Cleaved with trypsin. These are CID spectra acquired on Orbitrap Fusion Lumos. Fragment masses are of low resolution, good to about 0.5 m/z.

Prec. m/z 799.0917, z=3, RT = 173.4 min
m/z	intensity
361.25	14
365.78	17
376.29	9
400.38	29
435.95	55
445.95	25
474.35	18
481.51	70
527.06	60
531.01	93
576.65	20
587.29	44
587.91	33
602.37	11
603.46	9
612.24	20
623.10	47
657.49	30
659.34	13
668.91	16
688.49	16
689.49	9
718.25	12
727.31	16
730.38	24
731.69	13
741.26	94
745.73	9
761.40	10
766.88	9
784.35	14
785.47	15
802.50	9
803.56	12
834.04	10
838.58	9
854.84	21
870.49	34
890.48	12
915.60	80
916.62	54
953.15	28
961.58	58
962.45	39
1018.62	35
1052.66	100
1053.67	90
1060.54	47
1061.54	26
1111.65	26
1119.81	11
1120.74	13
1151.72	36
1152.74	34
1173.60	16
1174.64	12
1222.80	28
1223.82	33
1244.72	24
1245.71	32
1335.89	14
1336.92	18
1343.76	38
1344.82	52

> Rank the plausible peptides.
(tmt)-DEQGAC(cam)AVLAVHLNTLLGER (prob. 99%)

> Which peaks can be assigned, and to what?
361.25	y3
587.29	y5
688.49	y6
802.50	y7
915.60	y8
1052.66	y9
527.06	y9++
1151.72	y10
576.65	y10++
1222.80	y11
612.24	y11++
1335.89	y12
718.25	y13++
602.37	b3
659.34	b4
730.38	b5
890.48	b6
1060.54	b8
1173.60	b9
1244.72	b10
623.10	b10++
1343.76	b11
741.26	b12++
854.84	b14++
785.47	y7-NH3
445.95	b6++ or y12+++
474.35	y4 or b2
689.49	y6 13C
916.62	y8 13C
1061.54	b8 13C
1174.64	b9 13C

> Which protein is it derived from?
Macrophage-capping protein (CAPG, P40121), residues 72 to 91.